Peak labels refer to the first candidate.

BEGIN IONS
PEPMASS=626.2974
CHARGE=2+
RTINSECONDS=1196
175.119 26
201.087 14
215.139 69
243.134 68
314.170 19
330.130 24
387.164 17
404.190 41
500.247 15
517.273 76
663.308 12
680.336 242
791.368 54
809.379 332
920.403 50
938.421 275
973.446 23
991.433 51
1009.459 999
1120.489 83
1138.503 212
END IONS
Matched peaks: {"y8+": 1009.459, "y6+": 809.379, "y7+": 938.421, "y5+": 680.336, "y9+": 1138.503, "y9-H2O+": 1120.489, "y4+": 517.273, "a2+": 215.139, "b2+": 243.134, "y6-H2O+": 791.368, "y7-H2O+": 920.403, "y3+": 404.190, "y1+": 175.119, "int EAE": 330.130, "b3+": 314.170, "y3-NH3+": 387.164, "y4-NH3+": 500.247, "int EA": 201.087, "y5-NH3+": 663.308}
Call: LEAEEYLNDR
Estimated confidence: 0.99
PTMs: none | Chemical formula: C53H82N14O21 | Calculated mass: 1250.5779 Da | Bonds covered: 8 of 9 | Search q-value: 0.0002 | Order not fixed by the main ion series: N8-D9

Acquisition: The sample was taken from Polytomella sp. SAG 198.80. Proteins were proteolysed with trypsin. Instrument: Q Exactive HF.